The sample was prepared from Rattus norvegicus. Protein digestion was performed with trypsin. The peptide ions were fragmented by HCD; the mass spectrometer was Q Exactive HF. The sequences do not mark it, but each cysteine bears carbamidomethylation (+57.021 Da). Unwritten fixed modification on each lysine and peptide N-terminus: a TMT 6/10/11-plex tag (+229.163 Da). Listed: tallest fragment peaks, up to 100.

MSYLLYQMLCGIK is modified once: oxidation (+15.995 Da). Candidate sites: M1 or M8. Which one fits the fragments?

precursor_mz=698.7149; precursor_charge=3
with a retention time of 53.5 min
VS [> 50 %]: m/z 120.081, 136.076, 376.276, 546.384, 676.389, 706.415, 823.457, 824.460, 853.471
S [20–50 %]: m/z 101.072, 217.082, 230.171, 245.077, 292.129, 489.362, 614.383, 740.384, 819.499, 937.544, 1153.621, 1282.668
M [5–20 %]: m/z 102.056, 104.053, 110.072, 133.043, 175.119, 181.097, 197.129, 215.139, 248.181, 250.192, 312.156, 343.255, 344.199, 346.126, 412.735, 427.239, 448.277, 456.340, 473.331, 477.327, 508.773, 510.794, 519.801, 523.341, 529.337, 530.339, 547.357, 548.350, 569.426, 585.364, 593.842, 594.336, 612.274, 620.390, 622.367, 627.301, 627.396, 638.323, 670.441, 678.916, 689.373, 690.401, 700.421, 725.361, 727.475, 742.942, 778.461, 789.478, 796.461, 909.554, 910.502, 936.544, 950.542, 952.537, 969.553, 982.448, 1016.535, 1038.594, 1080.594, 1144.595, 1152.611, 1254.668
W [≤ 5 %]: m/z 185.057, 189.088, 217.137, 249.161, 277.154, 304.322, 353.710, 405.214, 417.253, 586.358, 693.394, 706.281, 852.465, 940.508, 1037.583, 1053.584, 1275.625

The ion evidence from b4 at 740.384, b5 at 853.471 and b6 at 1016.535 matches a modified M1 and not a modification on M8. The modification sits at M1, so the peptide is M(+15.99)SYLLYQMLCGIK.

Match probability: 0.99
Ions assigned: {"101.072": "Q immonium", "104.053": "M immonium", "133.043": "C(cam) immonium", "136.076": "Y immonium", "230.171": "intact tag", "353.710": "y4^2", "376.276": "y1", "405.214": "int(LYQ)", "489.362": "y2", "546.384": "y3", "627.301": "b3", "676.389": "b4-64", "706.415": "y4", "740.384": "b4", "789.478": "b5-64", "819.499": "y5", "853.471": "b5", "950.542": "y6", "952.537": "b6-64", "1016.535": "b6", "1080.594": "b7-64", "1144.595": "b7", "1275.625": "b8"}